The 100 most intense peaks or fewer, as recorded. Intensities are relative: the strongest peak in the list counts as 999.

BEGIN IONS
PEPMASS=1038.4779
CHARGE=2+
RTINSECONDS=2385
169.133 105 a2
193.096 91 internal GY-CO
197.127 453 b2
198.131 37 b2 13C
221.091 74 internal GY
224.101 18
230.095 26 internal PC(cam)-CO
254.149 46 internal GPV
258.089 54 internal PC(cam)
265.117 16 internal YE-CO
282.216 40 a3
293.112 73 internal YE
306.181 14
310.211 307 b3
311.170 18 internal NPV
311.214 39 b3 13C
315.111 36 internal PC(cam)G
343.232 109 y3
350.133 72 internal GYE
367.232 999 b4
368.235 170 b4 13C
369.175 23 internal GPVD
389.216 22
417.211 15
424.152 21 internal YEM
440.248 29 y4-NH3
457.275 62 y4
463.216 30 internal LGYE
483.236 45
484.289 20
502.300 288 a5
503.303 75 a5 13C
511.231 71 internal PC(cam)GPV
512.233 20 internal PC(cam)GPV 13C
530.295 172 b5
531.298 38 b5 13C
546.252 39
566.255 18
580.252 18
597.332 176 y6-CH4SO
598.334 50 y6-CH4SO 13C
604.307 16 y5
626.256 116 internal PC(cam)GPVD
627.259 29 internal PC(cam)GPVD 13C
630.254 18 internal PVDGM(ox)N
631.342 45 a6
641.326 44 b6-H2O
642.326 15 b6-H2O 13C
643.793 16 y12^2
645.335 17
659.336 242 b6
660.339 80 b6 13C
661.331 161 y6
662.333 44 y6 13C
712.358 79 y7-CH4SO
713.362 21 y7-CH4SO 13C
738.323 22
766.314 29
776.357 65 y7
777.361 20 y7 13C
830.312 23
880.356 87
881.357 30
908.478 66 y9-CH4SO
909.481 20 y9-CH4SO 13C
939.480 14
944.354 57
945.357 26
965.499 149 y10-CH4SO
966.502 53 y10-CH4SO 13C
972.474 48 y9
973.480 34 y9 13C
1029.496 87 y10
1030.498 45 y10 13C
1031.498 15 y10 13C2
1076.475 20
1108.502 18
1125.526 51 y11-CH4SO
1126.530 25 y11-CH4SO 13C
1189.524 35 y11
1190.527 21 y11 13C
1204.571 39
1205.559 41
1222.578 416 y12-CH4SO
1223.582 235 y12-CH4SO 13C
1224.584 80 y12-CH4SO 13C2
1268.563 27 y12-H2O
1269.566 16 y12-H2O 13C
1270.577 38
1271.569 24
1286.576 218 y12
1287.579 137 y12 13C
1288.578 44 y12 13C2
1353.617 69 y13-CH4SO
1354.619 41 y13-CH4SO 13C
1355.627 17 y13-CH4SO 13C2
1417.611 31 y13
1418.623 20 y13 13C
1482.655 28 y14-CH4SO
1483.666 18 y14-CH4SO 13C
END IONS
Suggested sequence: (+26)-LGLGYEMPC(cam)GPVDGM(ox)NPVK
Probability: 90%
Calculated mass: 2074.9526 Da
From protein: Pyruvate dehydrogenase E1 component subunit alpha (pdhA, A5FJN8)
Position in protein: 196-214
Organism: Flavobacterium johnsoniae
Observed mass: 2074.941 Da
Order taken from the database: L1-G2, P11-V12, P17-K19

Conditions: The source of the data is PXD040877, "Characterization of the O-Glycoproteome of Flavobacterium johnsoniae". Source organism: Flavobacterium johnsoniae UW101. Experimental condition: strain: UW101; material: soluble fraction; extract: SDS-PAGE gel bands, trypsin digest. Enzymatic digestion was performed using trypsin. Instrument for these spectra: Orbitrap Fusion Lumos.